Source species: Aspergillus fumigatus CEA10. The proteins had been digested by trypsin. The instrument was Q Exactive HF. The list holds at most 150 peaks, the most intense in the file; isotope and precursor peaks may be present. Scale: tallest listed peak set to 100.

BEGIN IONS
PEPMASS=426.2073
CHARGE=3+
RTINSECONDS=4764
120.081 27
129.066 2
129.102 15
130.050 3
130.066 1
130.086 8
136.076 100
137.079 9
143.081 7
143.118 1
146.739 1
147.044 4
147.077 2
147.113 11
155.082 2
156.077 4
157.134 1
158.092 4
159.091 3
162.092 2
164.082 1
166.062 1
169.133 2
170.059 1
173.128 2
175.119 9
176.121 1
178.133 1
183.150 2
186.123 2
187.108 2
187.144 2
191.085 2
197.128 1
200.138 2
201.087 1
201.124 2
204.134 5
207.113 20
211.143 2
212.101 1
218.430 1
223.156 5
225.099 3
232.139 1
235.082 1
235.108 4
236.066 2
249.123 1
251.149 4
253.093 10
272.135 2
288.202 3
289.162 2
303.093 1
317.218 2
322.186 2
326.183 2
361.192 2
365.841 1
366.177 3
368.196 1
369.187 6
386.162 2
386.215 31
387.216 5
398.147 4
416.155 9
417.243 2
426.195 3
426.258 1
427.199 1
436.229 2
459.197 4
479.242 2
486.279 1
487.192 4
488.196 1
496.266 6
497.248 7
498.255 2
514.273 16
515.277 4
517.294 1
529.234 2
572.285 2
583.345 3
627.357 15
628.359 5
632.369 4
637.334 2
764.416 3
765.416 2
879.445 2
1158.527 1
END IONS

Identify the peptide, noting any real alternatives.
YAYDHIQPGGR
Estimated confidence: 0.99
Close rivals: none found

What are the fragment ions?
136.076 is imm(Y); 386.215 is y4+; 207.113 is a2+; 514.273 is y5+; 627.357 is y6+; 253.093 is int. DH; 175.119 is y1+; 416.155 is int. YDH; 137.079 is imm(Y) isotope; 497.248 is y5-NH3+; 369.187 is y4-NH3+; 223.156 is int. HI-CO; 387.216 is y4+ isotope; 628.359 is y6+ isotope; 487.192 is int. AYDH; 251.149 is int. HI; 515.277 is y5+ isotope; 158.092 is y1-NH3+; 235.108 is b2+; 764.416 is y7+; 225.099 is int. DH-CO; 366.177 is int. DHI; 498.255 is y5-NH3+ isotope; 879.445 is y8+; 272.135 is y3-NH3+; 765.416 is y7+ isotope; 155.082 is int. PG; 289.162 is y3+; 212.101 is int. PGG; 232.139 is y2+; 176.121 is y1+ isotope; 488.196 is int. AYDH isotope